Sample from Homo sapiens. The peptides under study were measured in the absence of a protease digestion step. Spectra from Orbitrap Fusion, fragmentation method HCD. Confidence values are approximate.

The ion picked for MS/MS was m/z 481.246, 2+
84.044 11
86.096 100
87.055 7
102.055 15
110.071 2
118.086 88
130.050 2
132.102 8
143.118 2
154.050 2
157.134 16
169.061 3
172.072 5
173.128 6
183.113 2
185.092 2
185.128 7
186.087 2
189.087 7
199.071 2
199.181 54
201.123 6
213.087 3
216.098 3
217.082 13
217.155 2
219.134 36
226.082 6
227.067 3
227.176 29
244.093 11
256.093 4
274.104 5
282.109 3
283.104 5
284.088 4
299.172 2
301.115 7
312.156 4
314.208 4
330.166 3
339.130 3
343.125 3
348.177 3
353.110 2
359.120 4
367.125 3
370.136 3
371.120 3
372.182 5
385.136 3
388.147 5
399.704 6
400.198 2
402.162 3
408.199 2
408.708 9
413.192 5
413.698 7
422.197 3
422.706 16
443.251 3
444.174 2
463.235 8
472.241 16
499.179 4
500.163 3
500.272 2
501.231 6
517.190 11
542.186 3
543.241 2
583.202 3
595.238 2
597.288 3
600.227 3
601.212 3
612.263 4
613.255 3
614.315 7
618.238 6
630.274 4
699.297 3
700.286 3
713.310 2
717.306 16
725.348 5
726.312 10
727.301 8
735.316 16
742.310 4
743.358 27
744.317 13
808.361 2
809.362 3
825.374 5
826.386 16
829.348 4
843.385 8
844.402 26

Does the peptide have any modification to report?
Modifications to report: none.

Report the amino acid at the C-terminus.
V, valine.

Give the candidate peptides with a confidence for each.
IISEGNETV
Probability correct: 0.99

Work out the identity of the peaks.
118.086 [y1+]; 219.134 [y2+]; 348.177 [y3+]; 735.316 [y7+]; 227.176 [b2+]; 314.208 [b3+]; 443.251 [b4+]; 500.272 [b5+]; 614.315 [b6+]; 743.358 [b7+]; 844.402 [b8+]; 201.123 [y2-H2O+]; 330.166 [y3-H2O+]; 501.231 [y5-H2O+]; 630.274 [y6-H2O+]; 717.306 [y7-H2O+]; 597.288 [b6-NH3+]; 725.348 [b7-H2O+]; 199.181 [a2+]; 472.241 [prec-H2O++]; 172.072 [internal GN]; 189.087 [internal SE-CO]; 199.071 [internal SE-H2O]; 216.098 [internal NE-CO]; 217.082 [internal SE]; 226.082 [internal NE-H2O]; 244.093 [internal NE]; 256.093 [internal SEG-H2O]; 274.104 [internal SEG]; 283.104 [internal EGN-H2O]; 301.115 [internal EGN]; 388.147 [internal SEGN]; 402.162 [internal GNET]; 84.044 [immonium E-H2O]; 86.096 [immonium L/I]; 87.055 [immonium N]; 102.055 [immonium E]